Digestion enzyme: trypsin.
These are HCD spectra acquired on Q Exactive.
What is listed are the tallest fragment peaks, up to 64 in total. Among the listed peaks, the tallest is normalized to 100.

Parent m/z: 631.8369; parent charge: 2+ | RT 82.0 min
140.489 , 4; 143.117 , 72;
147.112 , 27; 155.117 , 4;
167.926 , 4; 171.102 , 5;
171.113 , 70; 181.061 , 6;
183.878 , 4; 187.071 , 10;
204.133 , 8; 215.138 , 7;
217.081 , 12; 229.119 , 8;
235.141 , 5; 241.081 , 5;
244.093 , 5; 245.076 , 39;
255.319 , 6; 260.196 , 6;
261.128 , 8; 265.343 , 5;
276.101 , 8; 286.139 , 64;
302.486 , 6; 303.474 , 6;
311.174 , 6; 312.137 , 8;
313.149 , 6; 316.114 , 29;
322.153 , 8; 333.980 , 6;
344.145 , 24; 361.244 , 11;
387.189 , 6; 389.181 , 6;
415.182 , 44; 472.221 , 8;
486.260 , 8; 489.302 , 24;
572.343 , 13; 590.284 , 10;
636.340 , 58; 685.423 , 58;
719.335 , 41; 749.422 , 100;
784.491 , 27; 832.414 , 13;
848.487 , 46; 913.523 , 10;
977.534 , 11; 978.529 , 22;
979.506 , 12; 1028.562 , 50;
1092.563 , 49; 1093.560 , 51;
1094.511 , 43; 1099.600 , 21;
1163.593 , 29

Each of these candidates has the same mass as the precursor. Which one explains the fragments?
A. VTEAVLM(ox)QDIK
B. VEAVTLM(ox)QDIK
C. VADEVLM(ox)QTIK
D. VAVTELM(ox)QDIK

Candidate C, VADEVLM(ox)QTIK.

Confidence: 0.99
Ions assigned:
- 143.117: a2
- 147.112: y1
- 171.113: b2
- 187.071: int(AD)
- 215.138: int(TI)
- 217.081: int(DE-CO)
- 229.119: int(EV)
- 245.076: int(DE)
- 260.196: y2
- 261.128: int(LM(ox))
- 276.101: int(M(ox)Q)
- 286.139: b3
- 316.114: int(ADE)
- 344.145: int(DEV)
- 361.244: y3
- 387.189: a4
- 415.182: b4
- 489.302: y4
- 572.343: y5-CH4SO
- 636.340: y5
- 685.423: y6-CH4SO
- 749.422: y6
- 784.491: y7-CH4SO
- 848.487: y7
- 977.534: y8
- 1028.562: y9-CH4SO
- 1092.563: y9
- 1093.560: y9 M+1
- 1099.600: y10-CH4SO
- 1163.593: y10